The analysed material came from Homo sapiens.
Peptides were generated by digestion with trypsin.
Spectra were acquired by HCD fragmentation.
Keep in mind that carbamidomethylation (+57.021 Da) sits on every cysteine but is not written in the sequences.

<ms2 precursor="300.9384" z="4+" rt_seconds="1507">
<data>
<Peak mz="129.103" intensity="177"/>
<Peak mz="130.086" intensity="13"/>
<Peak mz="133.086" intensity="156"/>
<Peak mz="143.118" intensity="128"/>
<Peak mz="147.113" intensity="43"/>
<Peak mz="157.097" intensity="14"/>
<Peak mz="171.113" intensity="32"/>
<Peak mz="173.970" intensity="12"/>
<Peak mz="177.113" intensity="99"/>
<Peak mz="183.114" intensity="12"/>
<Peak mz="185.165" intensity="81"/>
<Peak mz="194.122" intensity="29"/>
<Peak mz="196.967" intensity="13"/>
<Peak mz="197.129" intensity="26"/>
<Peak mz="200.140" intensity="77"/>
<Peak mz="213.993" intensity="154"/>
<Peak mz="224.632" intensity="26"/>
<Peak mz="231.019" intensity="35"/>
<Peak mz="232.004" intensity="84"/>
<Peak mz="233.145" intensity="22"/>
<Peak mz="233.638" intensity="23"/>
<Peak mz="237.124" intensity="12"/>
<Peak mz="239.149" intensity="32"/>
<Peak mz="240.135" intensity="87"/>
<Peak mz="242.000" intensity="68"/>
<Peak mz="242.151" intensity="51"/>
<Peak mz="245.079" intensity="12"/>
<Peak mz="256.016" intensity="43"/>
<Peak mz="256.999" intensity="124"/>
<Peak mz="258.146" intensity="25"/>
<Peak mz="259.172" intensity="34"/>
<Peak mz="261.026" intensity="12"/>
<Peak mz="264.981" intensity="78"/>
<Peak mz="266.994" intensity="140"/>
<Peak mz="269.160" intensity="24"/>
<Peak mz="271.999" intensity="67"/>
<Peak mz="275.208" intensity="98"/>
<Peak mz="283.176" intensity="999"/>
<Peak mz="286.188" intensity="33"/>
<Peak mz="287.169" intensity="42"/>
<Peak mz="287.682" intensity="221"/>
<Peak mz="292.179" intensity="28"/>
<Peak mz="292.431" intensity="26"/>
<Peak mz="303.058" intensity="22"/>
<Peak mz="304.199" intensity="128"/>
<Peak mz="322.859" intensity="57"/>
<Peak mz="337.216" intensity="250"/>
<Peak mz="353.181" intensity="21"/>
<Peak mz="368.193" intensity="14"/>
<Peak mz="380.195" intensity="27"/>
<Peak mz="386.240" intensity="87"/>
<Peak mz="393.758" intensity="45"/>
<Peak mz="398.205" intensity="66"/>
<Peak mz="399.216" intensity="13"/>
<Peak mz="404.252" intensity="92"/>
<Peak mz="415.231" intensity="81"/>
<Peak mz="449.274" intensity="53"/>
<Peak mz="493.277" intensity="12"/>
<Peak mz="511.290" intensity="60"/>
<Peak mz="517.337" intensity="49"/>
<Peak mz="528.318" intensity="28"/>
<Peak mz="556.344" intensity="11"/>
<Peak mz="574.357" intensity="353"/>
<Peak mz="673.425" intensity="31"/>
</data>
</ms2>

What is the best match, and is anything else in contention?
KASQLVGIEKK, 99%

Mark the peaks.
129.10 y1-H2O
130.09 y1-NH3
147.11 y1
183.11 b2-NH3
200.14 b2
259.17 y4++
269.16 b3-H2O
275.21 y2
287.17 b3
287.68 y5++
337.22 y6++
386.24 y3-H2O
393.76 y7++
398.21 b4-NH3
404.25 y3
415.23 b4
449.27 y8-NH3++
511.29 b5-NH3
517.34 y4
528.32 b5
556.34 y5-H2O
574.36 y5
673.43 y6

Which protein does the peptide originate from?
Ubiquitin-conjugating enzyme E2 T (UBE2T, Q9NPD8), residues 182 to 192.

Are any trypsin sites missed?
2, on the C-terminal side of K1 and K10.

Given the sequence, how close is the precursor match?
The calculated m/z is 300.9382, so the error is +0.6 ppm.

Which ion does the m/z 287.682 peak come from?
Peak m/z 287.682 -> y5++: the last 5 residues (GIEKK), charge 2+.